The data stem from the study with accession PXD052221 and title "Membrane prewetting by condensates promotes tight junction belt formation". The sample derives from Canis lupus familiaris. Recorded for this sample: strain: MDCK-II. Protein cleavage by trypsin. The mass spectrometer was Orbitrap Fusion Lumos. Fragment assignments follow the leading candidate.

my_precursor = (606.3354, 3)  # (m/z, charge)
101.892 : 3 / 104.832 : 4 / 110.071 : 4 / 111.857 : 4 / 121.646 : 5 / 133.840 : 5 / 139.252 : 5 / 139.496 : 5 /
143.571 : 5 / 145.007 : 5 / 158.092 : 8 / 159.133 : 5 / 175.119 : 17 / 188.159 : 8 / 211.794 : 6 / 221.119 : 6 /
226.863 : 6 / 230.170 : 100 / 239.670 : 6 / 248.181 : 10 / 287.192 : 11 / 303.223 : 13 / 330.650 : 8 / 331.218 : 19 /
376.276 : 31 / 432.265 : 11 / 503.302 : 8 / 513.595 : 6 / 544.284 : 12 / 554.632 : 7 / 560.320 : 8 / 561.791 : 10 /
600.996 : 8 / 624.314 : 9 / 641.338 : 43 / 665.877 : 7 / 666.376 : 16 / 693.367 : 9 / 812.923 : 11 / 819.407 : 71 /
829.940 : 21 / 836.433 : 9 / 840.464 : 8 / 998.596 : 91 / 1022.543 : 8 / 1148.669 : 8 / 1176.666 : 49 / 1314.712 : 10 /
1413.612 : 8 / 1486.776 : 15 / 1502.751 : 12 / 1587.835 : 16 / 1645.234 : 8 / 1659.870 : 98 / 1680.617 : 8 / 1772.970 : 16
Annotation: 175.12 (y1 +R), 544.28 (y6), 641.34 (y7 +P), 998.60 (y8 +K[TMT6plex]), 1314.71 (y12), 693.37 (y13^2 +A), 1486.78 (y14 +T), 331.22 (b1 +[TMT6plex]-T), 432.27 (b2 +T), 503.30 (b3 +A), 560.32 (b4 +G), 819.41 (b7 +SGD), 1176.67 (b8 +K[TMT6plex]), 665.88 (b10^2 +PG), 158.09 (y1-17), 624.31 (y7-17), 303.22 (a1), 1148.67 (a8), 230.17 (cleaved tag)
Assignment: [TMT6plex]-TTAGSGDK[TMT6plex]PGPGTGR
Probability correct: 0.99
Elemental formula: C70[13C]8H131N21[15N]2O26
Monoisotopic mass: 1815.9845 Da
Mass error: -0.1 ppm
Matched intensity: 55%
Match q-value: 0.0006
Stretches of unproven order: S5-D7, P11-G14